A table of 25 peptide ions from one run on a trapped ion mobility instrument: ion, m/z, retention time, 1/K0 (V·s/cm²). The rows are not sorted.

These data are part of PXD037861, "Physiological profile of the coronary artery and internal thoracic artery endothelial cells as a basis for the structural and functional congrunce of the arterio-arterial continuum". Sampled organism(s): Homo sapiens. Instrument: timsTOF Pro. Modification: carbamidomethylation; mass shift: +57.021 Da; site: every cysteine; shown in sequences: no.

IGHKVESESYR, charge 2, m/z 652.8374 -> 1/K0 0.969, RT 7.1 min
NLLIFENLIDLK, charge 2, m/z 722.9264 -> 1/K0 1.051, RT 45.4 min
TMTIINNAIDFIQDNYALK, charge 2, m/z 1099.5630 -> 1/K0 1.253, RT 46.5 min
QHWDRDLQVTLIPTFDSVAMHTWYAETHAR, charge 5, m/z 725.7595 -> 1/K0 0.972, RT 40.3 min
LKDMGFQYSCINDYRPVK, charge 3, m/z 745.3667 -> 1/K0 0.985, RT 24.3 min
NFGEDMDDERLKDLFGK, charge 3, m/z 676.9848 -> 1/K0 0.923, RT 29.4 min
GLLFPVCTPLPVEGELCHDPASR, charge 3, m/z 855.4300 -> 1/K0 0.982, RT 37.7 min
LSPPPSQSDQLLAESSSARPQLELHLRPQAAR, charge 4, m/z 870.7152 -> 1/K0 1.088, RT 27.0 min
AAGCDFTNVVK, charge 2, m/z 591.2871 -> 1/K0 0.920, RT 17.2 min
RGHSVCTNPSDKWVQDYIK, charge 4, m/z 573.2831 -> 1/K0 0.902, RT 19.9 min
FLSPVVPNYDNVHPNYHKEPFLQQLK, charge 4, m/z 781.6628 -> 1/K0 1.023, RT 28.9 min
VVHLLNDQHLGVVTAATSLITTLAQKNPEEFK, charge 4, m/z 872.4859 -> 1/K0 1.094, RT 42.9 min
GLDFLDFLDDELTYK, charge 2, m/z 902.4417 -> 1/K0 1.151, RT 47.0 min
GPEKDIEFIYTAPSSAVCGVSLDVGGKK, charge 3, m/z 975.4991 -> 1/K0 1.190, RT 32.2 min
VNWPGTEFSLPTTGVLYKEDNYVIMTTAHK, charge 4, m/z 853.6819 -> 1/K0 1.066, RT 38.3 min
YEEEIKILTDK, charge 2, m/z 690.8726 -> 1/K0 1.036, RT 20.8 min
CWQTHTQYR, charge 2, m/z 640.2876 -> 1/K0 0.963, RT 9.9 min
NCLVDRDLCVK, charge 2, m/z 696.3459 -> 1/K0 1.020, RT 16.3 min
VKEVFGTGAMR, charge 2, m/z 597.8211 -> 1/K0 0.933, RT 14.0 min
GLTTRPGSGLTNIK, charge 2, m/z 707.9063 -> 1/K0 1.033, RT 15.2 min
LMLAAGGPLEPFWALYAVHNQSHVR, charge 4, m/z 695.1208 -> 1/K0 0.952, RT 41.4 min
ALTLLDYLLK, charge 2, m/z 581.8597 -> 1/K0 0.927, RT 42.6 min
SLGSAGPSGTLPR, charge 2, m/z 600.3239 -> 1/K0 0.924, RT 14.9 min
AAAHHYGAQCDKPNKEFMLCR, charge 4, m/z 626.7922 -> 1/K0 0.916, RT 12.5 min
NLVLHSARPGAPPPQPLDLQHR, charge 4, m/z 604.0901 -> 1/K0 0.960, RT 19.4 min